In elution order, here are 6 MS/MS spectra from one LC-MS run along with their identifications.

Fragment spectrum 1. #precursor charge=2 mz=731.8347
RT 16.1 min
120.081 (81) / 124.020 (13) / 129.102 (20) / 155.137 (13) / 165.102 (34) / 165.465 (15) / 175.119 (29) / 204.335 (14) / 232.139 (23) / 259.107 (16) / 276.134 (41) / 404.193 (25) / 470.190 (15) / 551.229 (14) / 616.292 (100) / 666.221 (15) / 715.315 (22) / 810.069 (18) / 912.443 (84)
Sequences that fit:
1) FQQM[+15.9949]PAQPNEEK | 0.90
Peak identities:
120.08 → F immonium
129.10 → y1-H2O
259.11 → b2-NH3
276.13 → b2
404.19 → b3
470.19 → internal PNEE
551.23 → b4
616.29 → y5
912.44 → y8

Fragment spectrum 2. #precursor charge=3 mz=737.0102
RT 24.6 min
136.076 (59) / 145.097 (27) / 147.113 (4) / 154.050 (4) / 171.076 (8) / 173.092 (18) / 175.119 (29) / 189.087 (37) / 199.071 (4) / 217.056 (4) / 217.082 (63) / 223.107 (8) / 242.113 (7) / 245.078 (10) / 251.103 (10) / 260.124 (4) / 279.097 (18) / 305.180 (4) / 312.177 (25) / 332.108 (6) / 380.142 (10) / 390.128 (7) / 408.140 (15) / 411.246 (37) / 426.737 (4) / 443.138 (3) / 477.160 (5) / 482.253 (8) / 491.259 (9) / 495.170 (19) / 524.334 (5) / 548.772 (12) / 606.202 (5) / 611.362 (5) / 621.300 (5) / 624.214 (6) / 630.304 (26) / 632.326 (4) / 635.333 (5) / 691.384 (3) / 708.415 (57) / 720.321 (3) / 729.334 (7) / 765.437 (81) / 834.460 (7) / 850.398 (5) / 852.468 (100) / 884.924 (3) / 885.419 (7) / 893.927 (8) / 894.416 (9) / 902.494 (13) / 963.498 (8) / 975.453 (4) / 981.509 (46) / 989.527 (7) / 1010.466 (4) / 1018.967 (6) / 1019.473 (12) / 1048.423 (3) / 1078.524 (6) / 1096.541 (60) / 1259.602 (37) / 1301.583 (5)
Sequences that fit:
1) TASYSSYADHHSPGLTTQGTK | 0.99
Peak identities:
136.08 → Y immonium
145.10 → a2
147.11 → y1
173.09 → b2
242.11 → b3-H2O
260.12 → b3
305.18 → y3
632.33 → y12(2+)
635.33 → y6
850.40 → y16(2+)
884.92 → y17-H2O(2+)
893.93 → y17(2+)
902.49 → y9
975.45 → y18(2+)
989.53 → y10
1018.97 → y19(2+)
1019.47 → y19(2+) 13C

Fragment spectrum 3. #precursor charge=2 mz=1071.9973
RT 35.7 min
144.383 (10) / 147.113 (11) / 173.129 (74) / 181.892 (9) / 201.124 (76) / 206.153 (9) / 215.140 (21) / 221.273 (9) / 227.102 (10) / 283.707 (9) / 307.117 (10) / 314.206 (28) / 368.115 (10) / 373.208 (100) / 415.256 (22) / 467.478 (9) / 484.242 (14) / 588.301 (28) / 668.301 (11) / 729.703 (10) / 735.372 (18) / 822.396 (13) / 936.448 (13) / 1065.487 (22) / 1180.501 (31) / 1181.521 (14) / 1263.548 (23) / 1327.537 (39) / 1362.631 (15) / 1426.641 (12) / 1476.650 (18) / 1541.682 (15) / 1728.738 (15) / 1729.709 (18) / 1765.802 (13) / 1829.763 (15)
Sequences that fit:
1) TVLTSTNVM[+15.9949]DENSFSQPEK | 0.99
Peak identities:
147.11 → y1
173.13 → a2
201.12 → b2
215.14 → internal LT
227.10 → internal PE
314.21 → b3
373.21 → y3
415.26 → b4
484.24 → y4-NH3
588.30 → y5
735.37 → y6
822.40 → y7
936.45 → y8
1065.49 → y9
1180.50 → y10
1263.55 → y11-CH4SO
1327.54 → y11
1426.64 → y12
1476.65 → y13-CH4SO
1728.74 → y15
1829.76 → y16

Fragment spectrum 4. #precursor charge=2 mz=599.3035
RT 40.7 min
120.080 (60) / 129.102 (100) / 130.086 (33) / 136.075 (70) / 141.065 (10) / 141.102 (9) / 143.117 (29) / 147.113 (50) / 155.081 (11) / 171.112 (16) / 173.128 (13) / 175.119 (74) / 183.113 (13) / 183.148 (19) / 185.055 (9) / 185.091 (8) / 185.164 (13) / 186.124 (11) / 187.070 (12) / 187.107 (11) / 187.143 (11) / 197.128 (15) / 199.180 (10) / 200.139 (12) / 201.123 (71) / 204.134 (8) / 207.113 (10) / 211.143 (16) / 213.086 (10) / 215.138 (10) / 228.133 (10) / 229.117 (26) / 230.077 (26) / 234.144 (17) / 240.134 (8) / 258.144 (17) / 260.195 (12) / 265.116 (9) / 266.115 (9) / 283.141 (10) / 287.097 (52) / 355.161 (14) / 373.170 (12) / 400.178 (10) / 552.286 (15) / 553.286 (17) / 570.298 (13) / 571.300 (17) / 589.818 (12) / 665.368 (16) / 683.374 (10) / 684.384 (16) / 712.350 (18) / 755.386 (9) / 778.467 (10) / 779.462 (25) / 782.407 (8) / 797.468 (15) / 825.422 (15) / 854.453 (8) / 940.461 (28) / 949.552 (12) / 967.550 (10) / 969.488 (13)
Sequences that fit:
1) SGLDIDTYVSK | 0.99
Peak identities:
129.10 → y1-H2O
130.09 → y1-NH3
136.08 → Y immonium
147.11 → y1
234.14 → y2
240.13 → b3-H2O
258.14 → b3
355.16 → b4-H2O
373.17 → b4
712.35 → y6
940.46 → y8

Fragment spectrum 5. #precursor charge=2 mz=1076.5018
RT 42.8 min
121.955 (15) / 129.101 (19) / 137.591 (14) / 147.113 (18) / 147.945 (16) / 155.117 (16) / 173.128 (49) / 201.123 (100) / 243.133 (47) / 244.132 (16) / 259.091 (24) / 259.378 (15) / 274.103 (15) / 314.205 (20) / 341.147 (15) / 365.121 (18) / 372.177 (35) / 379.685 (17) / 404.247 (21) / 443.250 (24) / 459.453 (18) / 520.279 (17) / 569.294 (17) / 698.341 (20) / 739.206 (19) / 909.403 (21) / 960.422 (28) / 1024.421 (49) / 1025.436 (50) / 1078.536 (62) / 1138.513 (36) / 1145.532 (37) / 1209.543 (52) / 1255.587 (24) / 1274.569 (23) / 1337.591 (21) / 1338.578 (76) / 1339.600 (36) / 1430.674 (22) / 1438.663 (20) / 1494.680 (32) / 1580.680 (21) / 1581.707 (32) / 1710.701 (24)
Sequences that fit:
1) SIIEESGVEAIDM[+15.9949]QDDGTVK | 0.90
Peak identities:
129.10 → y1-H2O
147.11 → y1
173.13 → a2
201.12 → b2
274.10 → internal ESG
314.21 → b3
372.18 → internal IEE
404.25 → y4
443.25 → b4
698.34 → b7-H2O
909.40 → y8
960.42 → y9-CH4SO
1024.42 → y9
1337.59 → y12
1580.68 → y15

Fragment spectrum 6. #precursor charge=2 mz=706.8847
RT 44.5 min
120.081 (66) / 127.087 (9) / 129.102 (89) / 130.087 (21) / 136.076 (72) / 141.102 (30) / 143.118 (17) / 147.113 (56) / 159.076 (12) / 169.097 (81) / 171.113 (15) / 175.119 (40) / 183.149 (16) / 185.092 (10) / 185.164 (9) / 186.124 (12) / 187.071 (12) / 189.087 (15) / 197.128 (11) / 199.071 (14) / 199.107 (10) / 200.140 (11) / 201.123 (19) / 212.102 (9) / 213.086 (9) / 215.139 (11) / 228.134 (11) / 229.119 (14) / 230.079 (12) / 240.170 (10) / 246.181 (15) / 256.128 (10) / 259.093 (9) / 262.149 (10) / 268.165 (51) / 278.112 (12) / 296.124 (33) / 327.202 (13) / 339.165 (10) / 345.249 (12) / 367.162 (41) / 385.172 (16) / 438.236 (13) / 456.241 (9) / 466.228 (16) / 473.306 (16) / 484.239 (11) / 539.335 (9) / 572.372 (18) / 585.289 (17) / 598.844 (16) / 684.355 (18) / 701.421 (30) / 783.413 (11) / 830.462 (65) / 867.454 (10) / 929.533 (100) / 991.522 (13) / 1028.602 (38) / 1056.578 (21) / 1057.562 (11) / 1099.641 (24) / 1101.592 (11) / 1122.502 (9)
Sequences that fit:
1) ESPAVVEEVGAVVK | 0.99
Peak identities:
129.10 → y1-H2O
130.09 → y1-NH3
147.11 → y1
189.09 → a2
199.07 → b2-H2O
228.13 → internal VGA
246.18 → y2
256.13 → internal SPA
268.17 → internal PAV
296.12 → b3-H2O
327.20 → internal VGAV
345.25 → y3
367.16 → b4-H2O
385.17 → b4
466.23 → b5-H2O
473.31 → y5
484.24 → b5
572.37 → y6
598.84 → y12(2+)
701.42 → y7
830.46 → y8
929.53 → y9
1028.60 → y10
1099.64 → y11

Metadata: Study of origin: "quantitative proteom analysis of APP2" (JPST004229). The sample was sourced from Arabidopsis thaliana. The study examines how Rubisco large subunit (RbcL) in Arabidopsis is processed at its N-terminus by chloroplast aminopeptidases (MetAP1C, AMPP2) and the acetyltransferase GNAT7. It asks how disrupting this pathway affects Rubisco assembly, stimulation and stability. This dataset is a quantitative proteome analysis related to AMPP2. Protease: trypsin. Instrument used: Orbitrap Exploris 480. Fragmentation used: HCD.